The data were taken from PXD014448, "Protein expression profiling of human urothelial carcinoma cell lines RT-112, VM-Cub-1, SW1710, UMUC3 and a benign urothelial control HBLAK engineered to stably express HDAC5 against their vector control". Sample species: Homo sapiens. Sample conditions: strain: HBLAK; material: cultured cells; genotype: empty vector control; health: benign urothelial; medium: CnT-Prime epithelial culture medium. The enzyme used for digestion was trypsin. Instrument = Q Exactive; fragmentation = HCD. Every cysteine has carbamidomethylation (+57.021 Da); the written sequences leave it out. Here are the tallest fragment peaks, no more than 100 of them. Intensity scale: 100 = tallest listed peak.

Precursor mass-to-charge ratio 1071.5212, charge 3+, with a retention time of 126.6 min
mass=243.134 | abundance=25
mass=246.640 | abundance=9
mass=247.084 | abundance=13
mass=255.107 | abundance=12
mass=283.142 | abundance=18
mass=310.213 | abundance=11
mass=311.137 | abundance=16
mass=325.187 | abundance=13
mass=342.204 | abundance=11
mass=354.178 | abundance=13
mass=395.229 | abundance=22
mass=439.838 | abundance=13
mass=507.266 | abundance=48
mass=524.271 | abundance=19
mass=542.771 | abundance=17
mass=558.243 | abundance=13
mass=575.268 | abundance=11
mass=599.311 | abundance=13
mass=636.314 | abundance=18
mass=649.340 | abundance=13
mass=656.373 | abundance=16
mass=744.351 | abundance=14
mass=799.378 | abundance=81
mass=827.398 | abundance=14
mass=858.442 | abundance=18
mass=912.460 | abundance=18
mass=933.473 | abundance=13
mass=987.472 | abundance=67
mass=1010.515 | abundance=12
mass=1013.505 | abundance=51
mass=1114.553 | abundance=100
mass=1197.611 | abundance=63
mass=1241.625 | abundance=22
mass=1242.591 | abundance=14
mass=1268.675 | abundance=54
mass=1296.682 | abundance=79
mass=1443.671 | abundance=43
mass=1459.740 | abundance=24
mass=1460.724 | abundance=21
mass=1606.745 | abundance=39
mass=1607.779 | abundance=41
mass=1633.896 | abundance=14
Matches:
1. RSALLDSDEPLVYFYDDVTTLYEGFQR (prob. 99%)
Chemical formula: C146H214N34O48 | Monoisotopic mass: 3211.5350 Da | Error: +2.1 ppm | Matched intensity: 66% | Bond coverage: 15 of 26 | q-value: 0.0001 | Source protein: Long-chain-fatty-acid--CoA ligase 1 (ACSL1, P33121) | Position in protein: 72-98 | Taxon: Homo sapiens | Observed mass: 3211.542 Da | Residues whose order the peaks leave open: R1-D6, S7-D8, D16-V18, G24-R27
Ions assigned: y9 1114.55, y6 799.38, b12 1296.68, b9 987.47, b11 1197.61, y8 1013.51, y4 507.27, y12 1443.67, y13 1606.75, b13 1459.74, y7 912.46, y5 636.31, b8 858.44, int(YF-CO) 283.14, b10^2+ 542.77, b6 656.37, int(YF) 311.14, b11^2+ 599.31, int(PLV) 310.21, int(LLD) 342.20